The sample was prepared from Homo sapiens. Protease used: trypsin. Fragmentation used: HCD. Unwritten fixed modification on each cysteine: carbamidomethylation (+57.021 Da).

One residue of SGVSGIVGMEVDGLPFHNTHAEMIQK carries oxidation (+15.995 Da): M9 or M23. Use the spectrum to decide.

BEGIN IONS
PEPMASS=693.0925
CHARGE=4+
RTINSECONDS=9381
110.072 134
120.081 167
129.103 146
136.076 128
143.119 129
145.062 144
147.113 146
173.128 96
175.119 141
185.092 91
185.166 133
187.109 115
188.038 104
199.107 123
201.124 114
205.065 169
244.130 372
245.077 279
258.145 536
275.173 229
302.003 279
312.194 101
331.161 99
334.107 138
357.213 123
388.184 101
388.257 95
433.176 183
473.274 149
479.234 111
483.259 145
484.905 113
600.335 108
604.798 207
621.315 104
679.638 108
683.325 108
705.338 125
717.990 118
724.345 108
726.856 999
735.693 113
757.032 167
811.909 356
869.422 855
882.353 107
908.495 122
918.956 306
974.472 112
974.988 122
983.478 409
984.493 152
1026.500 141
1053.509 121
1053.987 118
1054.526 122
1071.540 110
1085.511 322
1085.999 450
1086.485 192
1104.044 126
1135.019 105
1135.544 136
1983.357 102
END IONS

With the modification on M9 there is a fit to y12++ at 726.856, y15++ at 869.422 and y17++ at 983.478; with it on M23 there is not. The modification is placed on M9, which gives SGVSGIVGM(ox)EVDGLPFHNTHAEMIQK.

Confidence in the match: 0.99
Peak annotations:
y1 +K 147.11
y2 +Q 275.17
y3 +I 388.26
y9 1071.54
y10++ +H 604.80
y12++ +PF 726.86
y12+++ 484.91
y14++ +GL 811.91
y15++ +D 869.42
y16++ +V 918.96
y17++ +E 983.48
y19++ +GM(ox) 1085.51
y20+++ +V 757.03
b2 +SG 145.06
b3 +V 244.13
b4 +S 331.16
b5 +G 388.18
b7 +IV 600.34
y1-H2O 129.10
y2-NH3 258.15
y9-H2O 1053.51
y17-H2O++ 974.47
b6-H2O 483.26
int. VS 187.11
int. GM(ox) 205.07
int. GM(ox)E 334.11
int. VSGI 357.21
int. VGM(ox)E 433.18
immonium H 110.07
immonium F 120.08